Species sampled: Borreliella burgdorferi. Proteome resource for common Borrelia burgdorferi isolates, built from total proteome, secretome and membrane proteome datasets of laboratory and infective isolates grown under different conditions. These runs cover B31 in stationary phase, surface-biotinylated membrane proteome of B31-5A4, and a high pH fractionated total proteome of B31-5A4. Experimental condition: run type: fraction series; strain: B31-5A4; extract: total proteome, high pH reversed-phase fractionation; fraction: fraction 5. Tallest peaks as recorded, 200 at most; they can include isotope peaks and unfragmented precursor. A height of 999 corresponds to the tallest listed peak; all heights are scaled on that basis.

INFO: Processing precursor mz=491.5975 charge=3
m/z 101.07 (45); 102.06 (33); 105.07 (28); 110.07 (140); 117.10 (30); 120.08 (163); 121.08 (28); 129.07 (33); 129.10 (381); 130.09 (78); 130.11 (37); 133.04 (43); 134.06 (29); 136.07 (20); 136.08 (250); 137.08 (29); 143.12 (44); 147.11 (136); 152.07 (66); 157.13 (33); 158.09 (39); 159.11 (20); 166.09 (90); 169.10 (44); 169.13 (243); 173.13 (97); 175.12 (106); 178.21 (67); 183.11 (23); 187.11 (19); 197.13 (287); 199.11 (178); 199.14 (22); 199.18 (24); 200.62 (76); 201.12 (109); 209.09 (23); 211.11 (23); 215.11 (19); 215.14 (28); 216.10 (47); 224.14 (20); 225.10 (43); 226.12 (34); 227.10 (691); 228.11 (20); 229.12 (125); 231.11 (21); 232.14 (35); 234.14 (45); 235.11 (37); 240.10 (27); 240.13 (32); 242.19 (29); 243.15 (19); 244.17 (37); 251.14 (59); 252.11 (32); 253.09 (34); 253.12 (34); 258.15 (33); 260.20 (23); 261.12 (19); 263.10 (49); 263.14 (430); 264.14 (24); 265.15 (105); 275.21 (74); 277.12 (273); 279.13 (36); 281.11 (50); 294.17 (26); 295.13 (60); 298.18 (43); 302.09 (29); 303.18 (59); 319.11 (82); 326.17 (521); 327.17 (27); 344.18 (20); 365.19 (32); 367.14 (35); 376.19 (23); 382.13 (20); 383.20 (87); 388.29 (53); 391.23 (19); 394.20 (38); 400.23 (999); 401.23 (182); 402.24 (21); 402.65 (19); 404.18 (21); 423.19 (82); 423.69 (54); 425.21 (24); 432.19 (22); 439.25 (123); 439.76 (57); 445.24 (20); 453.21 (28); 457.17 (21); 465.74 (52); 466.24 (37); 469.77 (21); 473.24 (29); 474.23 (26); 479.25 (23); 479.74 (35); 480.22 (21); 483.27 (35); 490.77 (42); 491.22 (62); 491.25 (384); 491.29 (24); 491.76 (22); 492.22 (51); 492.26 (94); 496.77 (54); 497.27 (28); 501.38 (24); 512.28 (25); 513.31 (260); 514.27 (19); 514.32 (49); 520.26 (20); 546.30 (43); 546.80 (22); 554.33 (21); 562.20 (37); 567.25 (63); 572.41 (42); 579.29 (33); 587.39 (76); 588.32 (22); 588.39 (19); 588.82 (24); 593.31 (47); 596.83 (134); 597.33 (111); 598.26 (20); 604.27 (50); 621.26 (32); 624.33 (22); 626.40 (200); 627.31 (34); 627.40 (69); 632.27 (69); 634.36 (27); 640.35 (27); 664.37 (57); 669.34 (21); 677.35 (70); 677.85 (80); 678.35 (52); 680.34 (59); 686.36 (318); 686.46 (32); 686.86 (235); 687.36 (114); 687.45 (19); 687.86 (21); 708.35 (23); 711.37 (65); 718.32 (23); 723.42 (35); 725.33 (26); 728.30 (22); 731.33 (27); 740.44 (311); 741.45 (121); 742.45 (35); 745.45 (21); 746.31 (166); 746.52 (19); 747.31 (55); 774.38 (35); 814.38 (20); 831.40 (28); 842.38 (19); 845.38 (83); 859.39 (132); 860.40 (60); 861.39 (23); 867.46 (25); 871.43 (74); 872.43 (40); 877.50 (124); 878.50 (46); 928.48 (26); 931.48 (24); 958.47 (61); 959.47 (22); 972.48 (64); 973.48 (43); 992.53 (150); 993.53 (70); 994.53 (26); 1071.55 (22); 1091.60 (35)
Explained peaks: none made
Candidate sequences: unknown